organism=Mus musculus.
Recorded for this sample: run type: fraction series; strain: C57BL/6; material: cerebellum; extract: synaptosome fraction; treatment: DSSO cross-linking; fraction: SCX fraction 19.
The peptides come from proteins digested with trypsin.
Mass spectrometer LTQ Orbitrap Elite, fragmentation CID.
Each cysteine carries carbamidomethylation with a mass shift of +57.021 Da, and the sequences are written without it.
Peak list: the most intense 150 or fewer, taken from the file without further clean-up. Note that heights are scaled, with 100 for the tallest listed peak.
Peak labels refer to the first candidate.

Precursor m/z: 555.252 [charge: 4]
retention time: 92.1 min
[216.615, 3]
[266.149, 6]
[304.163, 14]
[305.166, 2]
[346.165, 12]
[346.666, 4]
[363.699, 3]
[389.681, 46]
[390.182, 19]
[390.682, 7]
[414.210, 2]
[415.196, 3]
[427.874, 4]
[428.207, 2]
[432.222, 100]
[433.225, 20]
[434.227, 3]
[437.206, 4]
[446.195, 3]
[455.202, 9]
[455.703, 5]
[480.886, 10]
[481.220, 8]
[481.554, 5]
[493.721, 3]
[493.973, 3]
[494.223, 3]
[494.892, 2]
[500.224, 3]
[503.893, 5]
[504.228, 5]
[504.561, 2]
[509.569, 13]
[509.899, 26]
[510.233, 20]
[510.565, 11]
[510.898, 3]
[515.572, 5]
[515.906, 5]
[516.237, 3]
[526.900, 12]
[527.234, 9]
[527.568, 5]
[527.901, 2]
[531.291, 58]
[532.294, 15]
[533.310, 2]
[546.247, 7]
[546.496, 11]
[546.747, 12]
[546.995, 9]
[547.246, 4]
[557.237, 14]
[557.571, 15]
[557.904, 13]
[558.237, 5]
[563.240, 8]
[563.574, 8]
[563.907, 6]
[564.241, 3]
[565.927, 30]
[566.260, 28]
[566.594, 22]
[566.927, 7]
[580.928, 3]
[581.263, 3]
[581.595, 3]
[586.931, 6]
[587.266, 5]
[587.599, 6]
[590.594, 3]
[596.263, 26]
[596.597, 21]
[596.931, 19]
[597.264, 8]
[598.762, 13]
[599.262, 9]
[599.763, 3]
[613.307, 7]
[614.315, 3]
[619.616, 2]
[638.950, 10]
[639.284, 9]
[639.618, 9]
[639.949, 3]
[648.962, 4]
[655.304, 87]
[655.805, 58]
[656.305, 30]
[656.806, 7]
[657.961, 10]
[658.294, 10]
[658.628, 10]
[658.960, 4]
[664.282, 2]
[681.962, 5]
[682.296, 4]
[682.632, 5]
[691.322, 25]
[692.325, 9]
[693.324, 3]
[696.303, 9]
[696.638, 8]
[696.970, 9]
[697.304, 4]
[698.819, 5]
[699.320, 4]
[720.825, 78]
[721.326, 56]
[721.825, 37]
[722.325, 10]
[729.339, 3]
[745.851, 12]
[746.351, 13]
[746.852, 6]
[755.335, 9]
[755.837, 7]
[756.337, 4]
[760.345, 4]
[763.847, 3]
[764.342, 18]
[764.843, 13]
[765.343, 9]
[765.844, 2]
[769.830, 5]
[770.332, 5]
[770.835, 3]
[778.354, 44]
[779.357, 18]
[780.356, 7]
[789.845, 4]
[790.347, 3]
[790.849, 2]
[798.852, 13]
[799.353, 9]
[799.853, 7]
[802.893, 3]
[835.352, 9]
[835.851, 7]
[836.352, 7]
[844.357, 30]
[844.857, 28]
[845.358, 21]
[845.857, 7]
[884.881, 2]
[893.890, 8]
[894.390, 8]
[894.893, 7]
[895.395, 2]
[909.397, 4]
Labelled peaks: 304.16 is y2 +ER; 432.22 is y3 +Q; 216.62 is y3(2+); 531.29 is y4 +V; 266.15 is y4(2+); 691.32 is y5 +C; 346.17 is y5(2+); 778.35 is y6 +S; 389.68 is y6(2+); 909.40 is y7 +M; 455.20 is y7(2+); 598.76 is b10(2+); 655.30 is b11(2+) +L; 437.21 is b11(3+); 720.83 is b12(2+) +M; 480.89 is b12(3+); 764.34 is b13(2+) +S; 509.90 is b13(3+); 844.36 is b14(2+) +C; 563.24 is b14(3+); 893.89 is b15(2+) +V; 596.26 is b15(3+); 638.95 is b16(3+) +Q; 681.96 is b17(3+) +E; 414.21 is y3-H2O; 415.20 is y3-NH3; 760.35 is y6-H2O; 446.20 is y7-H2O(2+); 755.34 is b13-H2O(2+); 835.35 is b14-H2O(2+); 884.88 is b15-H2O(2+); 305.17 is y2 13C; 346.67 is y5(2+) 13C; 390.18 is y6(2+) 13C; 390.68 is y6(2+) 13C2; 433.23 is y3 13C; 434.23 is y3 13C2; 455.70 is y7(2+) 13C; 481.22 is b12(3+) 13C; 481.55 is b12(3+) 13C2; 510.23 is b13(3+) 13C; 510.57 is b13(3+) 13C2; 510.90 is b13(3+) 13C3; 532.29 is y4 13C; 563.57 is b14(3+) 13C; 563.91 is b14(3+) 13C2; 564.24 is b14(3+) 13C3; 596.60 is b15(3+) 13C; 596.93 is b15(3+) 13C2; 597.26 is b15(3+) 13C3; 599.26 is b10(2+) 13C; 599.76 is b10(2+) 13C2; 639.28 is b16(3+) 13C; 639.62 is b16(3+) 13C2; 639.95 is b16(3+) 13C3; 655.81 is b11(2+) 13C; 656.31 is b11(2+) 13C2; 656.81 is b11(2+) 13C3; 682.30 is b17(3+) 13C; 682.63 is b17(3+) 13C2; 692.33 is y5 13C; 693.32 is y5 13C2; 721.33 is b12(2+) 13C; 721.83 is b12(2+) 13C2; 722.33 is b12(2+) 13C3; 755.84 is b13-H2O(2+) 13C; 756.34 is b13-H2O(2+) 13C2; 764.84 is b13(2+) 13C; 765.34 is b13(2+) 13C2; 765.84 is b13(2+) 13C3; 779.36 is y6 13C; 780.36 is y6 13C2; 835.85 is b14-H2O(2+) 13C; 836.35 is b14-H2O(2+) 13C2; 844.86 is b14(2+) 13C; 845.36 is b14(2+) 13C2; 845.86 is b14(2+) 13C3; 894.39 is b15(2+) 13C; 894.89 is b15(2+) 13C2; 895.40 is b15(2+) 13C3
Best match: IDDGHRLCNDLMSCVQER
Conf.: confident, 99%
Formula: C87H144N30O32S3; Calculated monoisotopic mass: 2216.9725 Da; Explained intensity: 73%; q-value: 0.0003; Protein match: Protein kinase C and casein kinase substrate in neurons protein 1 (Pacsin1, Q61644); Residues: 29-46; Neutral mass: 2216.979 Da; Residues the ladder does not order: I1-D10